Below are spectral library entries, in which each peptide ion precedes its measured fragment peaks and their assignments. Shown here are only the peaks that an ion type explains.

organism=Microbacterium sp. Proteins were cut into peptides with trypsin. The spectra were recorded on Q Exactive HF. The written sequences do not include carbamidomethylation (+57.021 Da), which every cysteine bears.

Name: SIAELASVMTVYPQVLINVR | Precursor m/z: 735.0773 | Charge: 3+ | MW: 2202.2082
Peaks
173.1285   82 a2
175.1191   16 y1
183.1123   3 b2-H2O
185.1276   5 int. IA
185.1649   5 int. VL-CO
187.1061   3 int. SV
198.1243   5 int. PQ-CO
201.0868   12 int. AE
201.1230   36 b2
213.1599   5 int. VL
226.1182   34 int. PQ
254.1490   4 b3-H2O
272.1611   16 b3
274.1891   3 y2
314.1689   11 int. IAE
325.1866   16 int. PQV
383.1914   5 b4-H2O
388.2316   5 y3
401.1995   12 b4
438.2699   4 int. PQVL
496.2733   4 b5-H2O
501.3152   17 y4
514.2791   4 b5
567.3110   4 b6-H2O
585.3189   4 b6
614.3995   29 y5
654.3492   5 b7-H2O
672.3651   3 b7
713.4679   28 y6
753.4185   11 b8-H2O
841.5299   13 y7
938.5784   100 y8
1101.6385   30 y9
1200.7083   4 y10
1301.7793   4 y11
Confidence: 99%